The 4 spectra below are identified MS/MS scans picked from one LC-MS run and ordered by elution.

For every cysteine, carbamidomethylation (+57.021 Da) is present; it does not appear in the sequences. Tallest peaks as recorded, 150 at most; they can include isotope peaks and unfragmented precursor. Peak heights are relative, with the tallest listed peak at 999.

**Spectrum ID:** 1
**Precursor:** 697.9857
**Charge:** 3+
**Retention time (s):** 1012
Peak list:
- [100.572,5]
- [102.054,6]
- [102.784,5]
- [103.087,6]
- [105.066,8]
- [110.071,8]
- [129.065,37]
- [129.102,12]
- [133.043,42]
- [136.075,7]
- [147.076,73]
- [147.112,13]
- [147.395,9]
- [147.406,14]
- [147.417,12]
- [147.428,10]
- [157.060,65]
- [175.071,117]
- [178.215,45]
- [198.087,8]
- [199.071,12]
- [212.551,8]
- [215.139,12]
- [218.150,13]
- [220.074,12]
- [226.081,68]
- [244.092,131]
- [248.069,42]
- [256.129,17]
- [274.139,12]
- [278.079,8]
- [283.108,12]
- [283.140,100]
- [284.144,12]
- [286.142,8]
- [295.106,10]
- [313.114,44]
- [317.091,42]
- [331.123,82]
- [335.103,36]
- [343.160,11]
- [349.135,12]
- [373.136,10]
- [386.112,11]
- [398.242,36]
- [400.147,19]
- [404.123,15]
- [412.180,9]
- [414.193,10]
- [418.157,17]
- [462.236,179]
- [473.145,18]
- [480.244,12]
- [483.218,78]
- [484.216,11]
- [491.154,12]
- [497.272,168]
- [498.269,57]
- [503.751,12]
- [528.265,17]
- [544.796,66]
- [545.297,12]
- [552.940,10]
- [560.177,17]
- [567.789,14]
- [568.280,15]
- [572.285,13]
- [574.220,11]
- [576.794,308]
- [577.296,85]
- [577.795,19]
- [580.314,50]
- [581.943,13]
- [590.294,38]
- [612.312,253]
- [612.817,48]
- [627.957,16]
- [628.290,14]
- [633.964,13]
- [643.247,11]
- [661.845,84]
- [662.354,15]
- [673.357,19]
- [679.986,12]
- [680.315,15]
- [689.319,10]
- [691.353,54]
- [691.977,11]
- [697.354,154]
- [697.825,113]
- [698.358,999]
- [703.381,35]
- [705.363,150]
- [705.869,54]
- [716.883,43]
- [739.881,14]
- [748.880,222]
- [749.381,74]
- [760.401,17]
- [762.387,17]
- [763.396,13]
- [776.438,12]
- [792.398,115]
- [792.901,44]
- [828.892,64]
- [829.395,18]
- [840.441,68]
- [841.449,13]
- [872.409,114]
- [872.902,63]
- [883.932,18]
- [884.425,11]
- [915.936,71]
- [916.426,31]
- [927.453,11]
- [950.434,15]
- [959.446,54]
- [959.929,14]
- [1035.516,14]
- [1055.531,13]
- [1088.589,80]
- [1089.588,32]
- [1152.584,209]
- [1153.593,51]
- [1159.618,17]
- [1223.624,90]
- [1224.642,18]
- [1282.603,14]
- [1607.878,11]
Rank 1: SSSSCSSSVAPSQHLQPM[Oxidation]AK, probability 0.99
Error: -0.4 ppm
Order not fixed by the main ion series: S12-Q13, P17-M18
Marked peaks: imm(H) at 110.071 | y1-H2O at 129.102 | imm(C(cam)) at 133.043 | a2 at 147.076 | y1 at 147.112 | b2-H2O at 157.060 | b2 at 175.071 | y2 at 218.150 | internal-SC-CO at 220.074 | b3-H2O at 244.092 | internal-SC at 248.069 | internal-APS at 256.129 | internal-SSV at 274.139 | internal-SSC-H2O at 317.091 | b4-H2O at 331.123 | internal-SSC at 335.103 | b4 at 349.135 | y4-CH4SO at 398.242 | y4 at 462.236 | b5-H2O at 491.154 | y9++ at 528.265 | y10-CH4SO++ at 544.796 | y10-CH4SO++ isotope at 545.297 | y10-H2O++ at 567.789 | y10-NH3++ at 568.280 | y10++ at 576.794 | y10++ isotope at 577.296 | y10++ 2nd isotope at 577.795 | y11-CH4SO++ at 580.314 | y5 at 590.294 | y11++ at 612.312 | y11++ isotope at 612.817 | y12++ at 661.845 | y12++ isotope at 662.354 | y13-CH4SO++ at 673.357 | internal-PSQHLQ at 691.353 | precursor-H2O+++ at 691.977 | y6 at 703.381 | y13++ at 705.363 | y13++ isotope at 705.869 | y14-CH4SO++ at 716.883 | y14-H2O++ at 739.881 | y14++ at 748.880 | y14++ isotope at 749.381 | y15-CH4SO++ at 760.401 | y7-CH4SO at 776.438 | y15++ at 792.398 | y15++ isotope at 792.901 | y7 at 840.441 | y7 isotope at 841.449 | y16++ at 872.409 | y16++ isotope at 872.902 | y17-CH4SO++ at 883.932 | y17-CH4SO++ isotope at 884.425 | y17++ at 915.936 | y17++ isotope at 916.426 | y18-CH4SO++ at 927.453 | y18-H2O++ at 950.434 | y18++ at 959.446 | y9 at 1055.531 | y10-CH4SO at 1088.589 | y10-CH4SO isotope at 1089.588 | y10 at 1152.584 | y10 isotope at 1153.593 | y11-CH4SO at 1159.618 | y11 at 1223.624 | y11 isotope at 1224.642

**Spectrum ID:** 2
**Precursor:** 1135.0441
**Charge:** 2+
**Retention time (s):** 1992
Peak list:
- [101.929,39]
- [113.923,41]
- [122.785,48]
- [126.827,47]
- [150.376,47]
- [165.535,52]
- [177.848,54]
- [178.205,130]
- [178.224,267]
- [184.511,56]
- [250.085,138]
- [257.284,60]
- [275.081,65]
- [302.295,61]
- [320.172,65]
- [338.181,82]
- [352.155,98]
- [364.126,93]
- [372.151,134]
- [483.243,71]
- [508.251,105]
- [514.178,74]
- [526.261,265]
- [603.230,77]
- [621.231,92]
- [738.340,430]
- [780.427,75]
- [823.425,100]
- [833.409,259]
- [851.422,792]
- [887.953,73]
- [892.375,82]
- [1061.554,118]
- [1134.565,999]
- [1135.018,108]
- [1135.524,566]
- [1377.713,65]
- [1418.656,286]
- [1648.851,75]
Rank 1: ISHTSPDIPLSTQTGIQENCA, probability 0.90
Error: +1.9 ppm
Order not fixed by the main ion series: I1-H3, T4-S5, P6-D7, P9-L10, S11-Q13, T14-I16, Q17-E18, C20-A21
Marked peaks: y2 at 250.085 | internal-NC at 275.081 | b3-H2O at 320.172 | b3 at 338.181 | y3 at 364.126 | internal-QEN at 372.151 | b5-H2O at 508.251 | b5 at 526.261 | y5 at 621.231 | b7 at 738.340 | a8 at 823.425 | b8-H2O at 833.409 | b8 at 851.422 | y8 at 892.375 | b10 at 1061.554 | b13 at 1377.713 | y13 at 1418.656 | b16 at 1648.851

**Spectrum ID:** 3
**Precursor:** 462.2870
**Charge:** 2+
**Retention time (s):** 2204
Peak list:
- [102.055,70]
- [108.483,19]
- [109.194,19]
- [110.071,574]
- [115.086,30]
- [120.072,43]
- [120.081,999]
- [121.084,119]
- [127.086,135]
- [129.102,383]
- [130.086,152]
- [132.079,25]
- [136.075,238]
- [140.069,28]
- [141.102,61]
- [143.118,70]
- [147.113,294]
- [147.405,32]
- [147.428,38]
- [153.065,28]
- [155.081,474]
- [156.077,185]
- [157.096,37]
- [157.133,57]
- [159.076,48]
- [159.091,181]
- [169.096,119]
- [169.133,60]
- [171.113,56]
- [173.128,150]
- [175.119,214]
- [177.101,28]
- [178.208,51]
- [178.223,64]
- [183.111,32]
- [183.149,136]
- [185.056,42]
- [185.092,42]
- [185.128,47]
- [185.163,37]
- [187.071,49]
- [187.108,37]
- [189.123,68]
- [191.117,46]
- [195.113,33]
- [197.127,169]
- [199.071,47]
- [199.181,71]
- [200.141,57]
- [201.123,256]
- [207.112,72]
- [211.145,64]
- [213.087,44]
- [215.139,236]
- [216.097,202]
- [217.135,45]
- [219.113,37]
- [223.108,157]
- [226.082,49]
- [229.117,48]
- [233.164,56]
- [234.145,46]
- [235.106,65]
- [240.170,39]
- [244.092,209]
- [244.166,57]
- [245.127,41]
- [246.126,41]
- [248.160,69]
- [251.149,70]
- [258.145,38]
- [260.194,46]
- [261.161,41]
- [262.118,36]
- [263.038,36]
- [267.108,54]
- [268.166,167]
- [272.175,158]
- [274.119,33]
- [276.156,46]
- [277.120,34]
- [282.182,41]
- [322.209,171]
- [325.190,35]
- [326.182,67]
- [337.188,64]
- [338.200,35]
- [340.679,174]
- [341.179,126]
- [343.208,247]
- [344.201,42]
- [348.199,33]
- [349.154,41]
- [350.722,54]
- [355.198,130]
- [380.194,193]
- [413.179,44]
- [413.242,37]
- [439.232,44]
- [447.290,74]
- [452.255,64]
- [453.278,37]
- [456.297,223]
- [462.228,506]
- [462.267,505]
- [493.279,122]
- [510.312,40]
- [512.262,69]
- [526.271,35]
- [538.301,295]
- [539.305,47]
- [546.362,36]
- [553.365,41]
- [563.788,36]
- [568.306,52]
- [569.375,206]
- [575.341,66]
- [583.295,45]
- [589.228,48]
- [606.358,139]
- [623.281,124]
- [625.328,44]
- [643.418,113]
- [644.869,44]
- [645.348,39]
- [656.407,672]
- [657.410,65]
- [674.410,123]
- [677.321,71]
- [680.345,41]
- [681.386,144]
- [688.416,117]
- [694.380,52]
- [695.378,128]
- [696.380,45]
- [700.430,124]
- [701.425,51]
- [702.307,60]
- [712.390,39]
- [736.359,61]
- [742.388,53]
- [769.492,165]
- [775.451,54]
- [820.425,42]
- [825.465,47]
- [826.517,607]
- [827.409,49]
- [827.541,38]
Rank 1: PGLSILPAR, probability 0.99
Error: -0.6 ppm
Order not fixed by the main ion series: P7-A8
Marked peaks: a2 at 127.086 | b2 at 155.081 | y1 at 175.119 | a3 at 240.170 | internal-GLS at 258.145 | b3 at 268.166 | internal-LPA at 282.182 | y3-NH3 at 326.182 | b4-H2O at 337.188 | y3 at 343.208 | b4 at 355.198 | precursor-H2O++ at 453.278 | y4 at 456.297 | y5 at 569.375 | y6 at 656.407 | y6 isotope at 657.410 | y7 at 769.492 | y8 at 826.517

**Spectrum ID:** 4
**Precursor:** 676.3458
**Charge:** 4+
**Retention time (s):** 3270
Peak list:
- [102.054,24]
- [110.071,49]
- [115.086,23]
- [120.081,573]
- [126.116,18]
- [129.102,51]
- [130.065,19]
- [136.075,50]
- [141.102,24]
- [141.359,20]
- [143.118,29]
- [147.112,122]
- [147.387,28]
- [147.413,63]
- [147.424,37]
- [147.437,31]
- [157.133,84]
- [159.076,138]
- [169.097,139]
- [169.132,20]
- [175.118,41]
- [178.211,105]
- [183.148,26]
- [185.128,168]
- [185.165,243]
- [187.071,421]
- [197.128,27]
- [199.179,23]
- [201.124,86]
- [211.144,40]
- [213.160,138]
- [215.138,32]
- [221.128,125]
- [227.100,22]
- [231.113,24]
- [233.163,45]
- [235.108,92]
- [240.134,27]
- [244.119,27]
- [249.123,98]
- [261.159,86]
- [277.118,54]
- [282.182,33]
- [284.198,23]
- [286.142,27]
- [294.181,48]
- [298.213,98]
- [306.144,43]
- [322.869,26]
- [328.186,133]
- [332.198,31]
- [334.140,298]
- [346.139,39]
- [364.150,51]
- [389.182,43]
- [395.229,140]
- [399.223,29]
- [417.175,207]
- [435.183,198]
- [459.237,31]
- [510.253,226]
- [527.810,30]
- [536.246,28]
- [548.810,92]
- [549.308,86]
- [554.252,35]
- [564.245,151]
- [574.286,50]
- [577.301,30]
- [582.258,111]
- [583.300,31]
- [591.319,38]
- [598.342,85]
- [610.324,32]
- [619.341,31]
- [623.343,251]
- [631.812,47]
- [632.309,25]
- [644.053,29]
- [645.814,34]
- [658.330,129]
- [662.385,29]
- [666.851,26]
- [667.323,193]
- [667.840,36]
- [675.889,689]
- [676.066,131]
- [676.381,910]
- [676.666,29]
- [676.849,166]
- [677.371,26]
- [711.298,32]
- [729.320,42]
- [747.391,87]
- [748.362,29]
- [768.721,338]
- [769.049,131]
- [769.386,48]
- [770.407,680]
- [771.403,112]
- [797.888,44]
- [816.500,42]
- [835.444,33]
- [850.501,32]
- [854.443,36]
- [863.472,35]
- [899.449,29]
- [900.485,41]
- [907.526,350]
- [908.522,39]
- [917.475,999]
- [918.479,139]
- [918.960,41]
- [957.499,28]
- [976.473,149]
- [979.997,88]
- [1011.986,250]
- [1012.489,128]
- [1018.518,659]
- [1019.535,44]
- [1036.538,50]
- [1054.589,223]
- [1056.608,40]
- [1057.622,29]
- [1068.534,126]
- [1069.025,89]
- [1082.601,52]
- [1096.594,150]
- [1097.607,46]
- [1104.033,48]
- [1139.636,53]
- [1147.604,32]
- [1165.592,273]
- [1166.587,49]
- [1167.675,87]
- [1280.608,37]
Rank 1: VDAIPALADELVM[Oxidation]EHGNLMEHLLR, probability 0.90; alternatively VDAIPALADELVMEHGNLM[Oxidation]EHLLR, probability 0.05
Error: -1.0 ppm
Order not fixed by the main ion series: V1-A3, M13-E14, G16-M19, E20-L23
Marked peaks (top candidate): imm(E) at 102.054 | imm(H) at 110.071 | y1 at 175.118 | y4-NH3++ at 261.159 | b3 at 286.142 | b4 at 399.223 | y10++ at 610.324 | b7-H2O at 662.385 | y12++ at 748.362 | y20+++ at 768.721 | y20+++ isotope at 769.049 | y20+++ 2nd isotope at 769.386 | y13++ at 797.888 | y14++ at 854.443 | y15++ at 918.960 | y16++ at 976.473 | y17-CH4SO++ at 979.997 | y17++ at 1011.986 | y17++ isotope at 1012.489 | b19++ at 1018.518 | y18-CH4SO++ at 1036.538 | y18++ at 1068.534 | y18++ isotope at 1069.025 | y9 at 1082.601 | y19++ at 1104.033

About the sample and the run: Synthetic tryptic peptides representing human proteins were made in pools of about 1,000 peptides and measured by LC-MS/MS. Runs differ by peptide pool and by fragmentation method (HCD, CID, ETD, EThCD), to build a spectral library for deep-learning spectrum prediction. Fragment spectra were generated by HCD and measured on Orbitrap Fusion ETD. Material: synthetic peptides.